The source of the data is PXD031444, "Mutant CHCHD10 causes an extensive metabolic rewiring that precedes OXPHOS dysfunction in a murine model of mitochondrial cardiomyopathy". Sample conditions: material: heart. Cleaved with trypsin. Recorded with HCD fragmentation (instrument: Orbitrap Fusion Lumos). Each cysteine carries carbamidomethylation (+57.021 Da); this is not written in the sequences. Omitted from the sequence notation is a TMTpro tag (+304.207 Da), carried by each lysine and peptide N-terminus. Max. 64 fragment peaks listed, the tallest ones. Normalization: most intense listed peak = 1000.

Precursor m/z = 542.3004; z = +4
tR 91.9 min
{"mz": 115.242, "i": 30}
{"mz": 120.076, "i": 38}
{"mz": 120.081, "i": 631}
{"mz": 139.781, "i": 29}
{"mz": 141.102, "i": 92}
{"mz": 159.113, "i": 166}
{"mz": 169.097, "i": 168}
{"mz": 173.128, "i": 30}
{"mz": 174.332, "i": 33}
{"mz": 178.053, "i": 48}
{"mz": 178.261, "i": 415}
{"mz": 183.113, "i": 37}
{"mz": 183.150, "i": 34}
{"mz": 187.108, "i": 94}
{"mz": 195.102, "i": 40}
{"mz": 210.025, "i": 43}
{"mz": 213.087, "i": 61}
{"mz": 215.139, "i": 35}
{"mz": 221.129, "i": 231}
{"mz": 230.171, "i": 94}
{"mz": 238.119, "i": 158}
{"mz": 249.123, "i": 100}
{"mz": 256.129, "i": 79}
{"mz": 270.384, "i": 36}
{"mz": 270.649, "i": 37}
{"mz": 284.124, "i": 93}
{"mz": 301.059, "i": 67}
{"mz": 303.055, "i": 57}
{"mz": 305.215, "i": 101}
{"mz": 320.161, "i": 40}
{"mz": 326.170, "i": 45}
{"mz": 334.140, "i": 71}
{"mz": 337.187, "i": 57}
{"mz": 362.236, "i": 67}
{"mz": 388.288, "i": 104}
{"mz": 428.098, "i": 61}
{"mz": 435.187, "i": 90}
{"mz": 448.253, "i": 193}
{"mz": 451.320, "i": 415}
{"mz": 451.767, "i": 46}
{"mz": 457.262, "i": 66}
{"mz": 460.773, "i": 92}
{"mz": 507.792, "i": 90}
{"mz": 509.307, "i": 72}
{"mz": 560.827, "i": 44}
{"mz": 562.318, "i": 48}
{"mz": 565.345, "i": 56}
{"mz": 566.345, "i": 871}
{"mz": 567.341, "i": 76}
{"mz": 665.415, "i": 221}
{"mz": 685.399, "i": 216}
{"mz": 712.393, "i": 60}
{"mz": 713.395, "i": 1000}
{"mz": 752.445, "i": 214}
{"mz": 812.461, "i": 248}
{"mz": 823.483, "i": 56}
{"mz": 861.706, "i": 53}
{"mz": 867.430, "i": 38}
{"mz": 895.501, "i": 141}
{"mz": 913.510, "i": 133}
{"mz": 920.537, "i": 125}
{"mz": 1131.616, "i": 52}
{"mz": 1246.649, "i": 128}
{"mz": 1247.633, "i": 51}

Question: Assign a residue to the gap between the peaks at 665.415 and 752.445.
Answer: The two peaks differ by 87.030; this matches serine (S), residue mass 87.032.

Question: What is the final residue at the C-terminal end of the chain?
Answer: It is lysine (K).

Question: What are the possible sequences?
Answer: GFGFVTFADPASVDK 99%

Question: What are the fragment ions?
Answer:
- Imm-F, 120.081
- internal PA-CO, 141.102
- internal SV-CO, 159.113
- internal PA, 169.097
- internal SV, 187.108
- internal DP, 213.087
- internal TF-CO, 221.129
- internal PAS-H2O, 238.119
- internal TF, 249.123
- internal PAS, 256.129
- internal ADP, 284.124
- intact tag, 305.215
- internal TFA, 320.161
- internal FAD, 334.140
- b1, 362.236
- internal TFAD, 435.187
- y1, 451.320
- y6-H2O++, 451.767
- y6++, 460.773
- b2, 509.307
- y2, 566.345
- y3, 665.415
- a4, 685.399
- b4, 713.395
- y4, 752.445
- b5, 812.461
- y5, 823.483
- b6-H2O, 895.501
- b6, 913.510
- y6, 920.537
- b8, 1131.616
- b9, 1246.649

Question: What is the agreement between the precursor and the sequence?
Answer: The calculated m/z comes out at 542.2986, for an error of +3.3 ppm.

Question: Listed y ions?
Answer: y1, y2, y3, y4, y5 and y6.